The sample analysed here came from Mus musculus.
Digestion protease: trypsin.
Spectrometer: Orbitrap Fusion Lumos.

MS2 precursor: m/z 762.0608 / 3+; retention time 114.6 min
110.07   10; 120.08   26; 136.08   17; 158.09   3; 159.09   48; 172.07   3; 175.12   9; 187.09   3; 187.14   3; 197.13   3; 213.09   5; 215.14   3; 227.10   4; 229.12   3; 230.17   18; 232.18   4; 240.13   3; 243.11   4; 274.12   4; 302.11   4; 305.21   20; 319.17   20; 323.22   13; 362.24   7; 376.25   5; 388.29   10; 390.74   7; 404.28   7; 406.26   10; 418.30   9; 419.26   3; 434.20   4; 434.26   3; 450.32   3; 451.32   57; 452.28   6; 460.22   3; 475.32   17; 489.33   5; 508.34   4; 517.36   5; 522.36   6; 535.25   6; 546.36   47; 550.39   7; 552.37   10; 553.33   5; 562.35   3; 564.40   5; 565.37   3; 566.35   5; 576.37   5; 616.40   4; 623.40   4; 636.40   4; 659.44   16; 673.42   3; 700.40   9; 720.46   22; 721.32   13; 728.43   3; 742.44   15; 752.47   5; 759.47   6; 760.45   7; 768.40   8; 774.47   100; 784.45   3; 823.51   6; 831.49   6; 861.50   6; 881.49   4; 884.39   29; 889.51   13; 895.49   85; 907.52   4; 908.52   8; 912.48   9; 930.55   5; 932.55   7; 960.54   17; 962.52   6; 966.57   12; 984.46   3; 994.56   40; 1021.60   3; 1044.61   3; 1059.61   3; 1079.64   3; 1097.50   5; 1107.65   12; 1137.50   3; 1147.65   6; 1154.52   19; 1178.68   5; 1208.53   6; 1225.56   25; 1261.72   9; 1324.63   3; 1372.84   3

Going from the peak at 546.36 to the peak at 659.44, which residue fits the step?
Gap: 113.08 | Match: leucine or isoleucine (L/I) | Residue mass: 113.08

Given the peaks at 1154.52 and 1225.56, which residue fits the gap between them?
Taking the difference yields 71.04, in agreement with alanine (A), residue mass 71.04.

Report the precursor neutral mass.
Subtract 1.00728 from the m/z and multiply the result by 3: 2283.161 Da.

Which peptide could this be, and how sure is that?
[+304.2071]-GIAIDWVAGNVYWTDSGR, 99%

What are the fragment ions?
136.08 [imm Y]; 158.09 [y1-NH3+]; 159.09 [imm W]; 175.12 [y1+]; 243.11 [int AGN]; 305.21 [intact tag]; 319.17 [y3+]; 362.24 [b1+]; 434.20 [y4+]; 475.32 [b2+]; 535.25 [y5+]; 546.36 [b3+]; 659.44 [b4+]; 721.32 [y6+]; 774.47 [b5+]; 884.39 [y7+]; 932.55 [a6+]; 960.54 [b6+]; 1059.61 [b7+]; 1097.50 [y9+]; 1137.50 [y10-NH3+]; 1154.52 [y10+]; 1208.53 [y11-NH3+]; 1225.56 [y11+]; 1324.63 [y12+]
Apparently also in the isolation window: [+304.2071]-TPIGSFLGSLASQPATK[+304.2071], charge 3, m/z 761.78; its peaks: 451.32 [y1+]; 552.37 [y2+]; 616.40 [b3+]; 623.40 [y3+]; 673.42 [b4+]; 720.46 [y4+]; 760.45 [b5+]; 907.52 [b6+]